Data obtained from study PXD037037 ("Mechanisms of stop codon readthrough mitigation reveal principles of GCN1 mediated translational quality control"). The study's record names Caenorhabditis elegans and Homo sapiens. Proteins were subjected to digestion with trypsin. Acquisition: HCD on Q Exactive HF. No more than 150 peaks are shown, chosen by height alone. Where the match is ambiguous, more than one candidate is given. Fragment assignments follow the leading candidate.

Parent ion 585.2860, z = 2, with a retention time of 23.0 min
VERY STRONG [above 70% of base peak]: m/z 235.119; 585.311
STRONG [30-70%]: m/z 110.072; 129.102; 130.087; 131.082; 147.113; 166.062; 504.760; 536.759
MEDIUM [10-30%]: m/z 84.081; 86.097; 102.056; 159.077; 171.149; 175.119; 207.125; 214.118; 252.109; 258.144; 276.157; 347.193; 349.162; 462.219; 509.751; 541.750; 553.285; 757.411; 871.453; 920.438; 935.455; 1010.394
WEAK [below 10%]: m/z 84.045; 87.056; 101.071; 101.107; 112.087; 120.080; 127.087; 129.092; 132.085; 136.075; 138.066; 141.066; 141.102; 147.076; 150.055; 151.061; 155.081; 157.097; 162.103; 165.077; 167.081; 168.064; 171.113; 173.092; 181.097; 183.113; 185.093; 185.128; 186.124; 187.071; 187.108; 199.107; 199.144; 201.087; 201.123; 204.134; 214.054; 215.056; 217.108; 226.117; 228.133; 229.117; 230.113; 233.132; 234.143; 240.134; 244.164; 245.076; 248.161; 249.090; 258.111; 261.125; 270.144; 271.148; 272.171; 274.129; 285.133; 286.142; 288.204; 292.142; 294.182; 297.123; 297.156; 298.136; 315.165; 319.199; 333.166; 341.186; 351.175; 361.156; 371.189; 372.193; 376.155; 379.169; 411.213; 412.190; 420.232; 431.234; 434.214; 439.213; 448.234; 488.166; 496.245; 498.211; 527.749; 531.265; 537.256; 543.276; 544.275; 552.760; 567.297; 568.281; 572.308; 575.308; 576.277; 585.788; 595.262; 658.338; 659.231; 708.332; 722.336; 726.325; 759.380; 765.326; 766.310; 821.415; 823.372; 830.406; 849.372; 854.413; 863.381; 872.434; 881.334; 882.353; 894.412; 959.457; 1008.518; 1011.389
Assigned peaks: 147.113 y1 | 276.157 y2 | 347.193 y3 | 462.219 y4 | 575.308 y5 | 722.336 y6 | 821.415 y7 | 411.213 y7++ | 935.455 y8 | 536.759 y9++ | 235.119 b2 | 349.162 b3 | 448.234 b4 | 595.262 b5 | 298.136 b5++ | 823.372 b7 | 412.190 b7++ | 894.412 b8 | 129.102 y1-H2O | 130.087 y1-NH3 | 258.144 y2-H2O | 658.338 y6-CH4SO | 757.411 y7-CH4SO | 871.453 y8-CH4SO | 1008.518 y9-CH4SO | 504.760 y9-CH4SO++ | 527.749 y9-H2O++ | 217.108 b2-H2O | 531.265 b5-CH4SO | 759.380 b7-CH4SO | 959.457 b9-CH4SO | 207.125 a2 | 553.285 precursor-CH4SO++ | 576.277 precursor-H2O++ | 159.077 DA-CO internal | 173.092 AE-CO internal | 186.124 NV-CO internal | 187.071 DA internal | 201.087 AE internal | 201.123 ID-CO internal | 214.118 NV internal | 229.117 ID internal | 233.132 M[+15.9949]I-CO internal | 252.109 HN internal | 261.125 M[+15.9949]I internal | 351.175 HNV internal | 361.156 NVM[+15.9949] internal | 376.155 M[+15.9949]ID internal | 498.211 HNVM[+15.9949] internal | 84.045 imm E-H2O | 84.081 imm K-NH3 | 86.097 imm L/I | 87.056 imm N | 101.107 imm K | 102.056 imm E | 110.072 imm H | 537.256 y9++ isotope
Best match: PHNVM[+15.9949]IDAEK, 99%
PTMs: oxidation on M5
Elemental formula: C49H80N14O17S
Precursor mass error: +2.4 ppm
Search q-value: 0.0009
From protein: Casein kinase II subunit alpha (kin-3, P18334)
Protein positions: 158-167
Taxon: Caenorhabditis elegans
Neutral mass: 1168.557 Da
Order not shown by the fragments: none